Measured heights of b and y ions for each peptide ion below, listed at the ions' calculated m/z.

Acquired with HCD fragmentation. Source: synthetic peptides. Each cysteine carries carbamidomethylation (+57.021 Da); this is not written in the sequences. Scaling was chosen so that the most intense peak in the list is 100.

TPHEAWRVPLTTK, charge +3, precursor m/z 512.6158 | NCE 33
147.113 50 y1
199.108 31 b2
248.160 35 y2
280.176 4 y5^2
336.167 8 b3
349.208 15 y3
439.717 4 b7^2
489.251 8 b8^2
500.801 8 y8^2
536.319 35 y9^2
537.778 8 b9^2
559.345 19 y5
594.320 12 b10^2
600.840 81 y10^2
644.844 8 b11^2
658.413 4 y6
669.370 100 y11^2
717.896 12 y12^2
1071.631 8 y9
1200.674 8 y10

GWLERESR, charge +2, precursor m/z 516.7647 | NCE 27
175.119 15 y1
244.108 32 b2
262.151 100 y2
274.151 28 y4^2
357.192 4 b3
391.194 5 y3
395.214 4 y6^2
486.235 2 b4
488.254 3 y7^2
547.295 3 y4
642.336 5 b5
771.378 64 b6
789.421 2 y6
858.410 9 b7

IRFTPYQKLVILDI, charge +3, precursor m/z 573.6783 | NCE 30
132.102 84 y1
247.129 74 y2
270.192 6 b2
308.184 6 b5^2
360.213 5 y3
473.297 4 y4
517.793 10 b8^2
518.309 57 b4
574.335 100 b9^2
601.363 6 y10^2
615.361 10 b5
623.869 50 b10^2
680.411 37 b11^2
736.953 9 b12^2
778.425 17 b6
794.466 57 b13^2
906.483 43 b7
1034.578 16 b8
1147.662 6 b9

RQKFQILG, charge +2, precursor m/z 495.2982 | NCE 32
189.123 30 y2
280.669 2 b4^2
285.167 22 b2
344.698 20 b5^2
401.240 100 b6^2
413.262 17 b3
457.782 21 b7^2
560.330 16 b4
688.389 57 b5
705.429 1 y6
801.473 47 b6

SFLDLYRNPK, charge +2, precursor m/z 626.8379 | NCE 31
147.113 80 y1
235.108 100 b2
244.166 58 y2
348.192 16 b3
358.208 8 y3
395.732 18 y6^2
453.246 14 y7^2
463.219 26 b4
509.788 59 y8^2
514.310 18 y4
583.322 38 y9^2
677.373 45 y5
790.457 41 y6
895.467 11 b7
905.484 66 y7
1009.510 38 b8
1018.568 49 y8

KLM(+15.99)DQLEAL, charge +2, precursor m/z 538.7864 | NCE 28
132.102 64 y1
203.139 77 y2
242.186 1 b2
316.657 7 b5^2
332.182 3 y3
373.199 9 b6^2
389.222 9 b3
437.721 13 b7^2
473.239 3 b8^2
504.249 6 b4
632.307 41 b5
745.391 57 b6
874.434 100 b7
945.471 52 b8

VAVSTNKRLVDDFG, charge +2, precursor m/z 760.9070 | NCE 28
171.113 47 b2
223.108 12 y2
270.181 18 b3
534.830 12 b10^2
572.304 6 b6
592.343 47 b11^2
626.320 41 y11^2
649.857 100 b12^2
675.854 53 y12^2
711.373 41 y13^2
723.391 24 b13^2
821.415 18 y7
1063.553 18 y9
1068.652 6 b10
1164.601 18 y10
1251.633 41 y11
1350.701 18 y12

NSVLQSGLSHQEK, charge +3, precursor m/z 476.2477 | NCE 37
147.113 26 y1
202.082 40 b2
271.140 4 y4^2
276.155 10 y2
301.151 27 b3
314.656 13 y5^2
371.198 6 y6^2
399.709 9 y7^2
404.214 25 y3
443.225 20 y8^2
507.254 5 y9^2
541.273 44 y4
563.796 11 y10^2
628.305 74 y5
741.389 15 y6
798.410 38 y7
885.442 100 y8
1013.501 8 y9
1126.585 5 y10

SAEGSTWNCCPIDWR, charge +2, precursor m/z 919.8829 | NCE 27
159.076 20 b2
175.119 19 y1
288.119 9 b3
345.140 10 b4
361.198 93 y2
432.173 6 b5
476.225 36 y3
533.220 3 b6
653.776 3 y9^2
686.362 79 y5
704.300 6 y10^2
719.299 2 b7
776.327 9 y12^2
840.848 14 y13^2
846.393 50 y6
993.373 7 b9
1006.423 51 y7
1120.466 100 y8
1153.404 3 b10
1306.546 67 y9
1363.541 3 b12
1407.593 37 y10
1494.625 12 y11
1551.647 18 y12

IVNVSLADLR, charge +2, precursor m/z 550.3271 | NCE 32
175.119 10 y1
213.160 31 b2
288.203 20 y2
327.203 36 b3
403.230 4 y3
426.271 4 b4
474.267 15 y4
513.303 1 b5
587.351 18 y5
674.383 88 y6
773.452 24 y7
887.495 100 y8
986.563 11 y9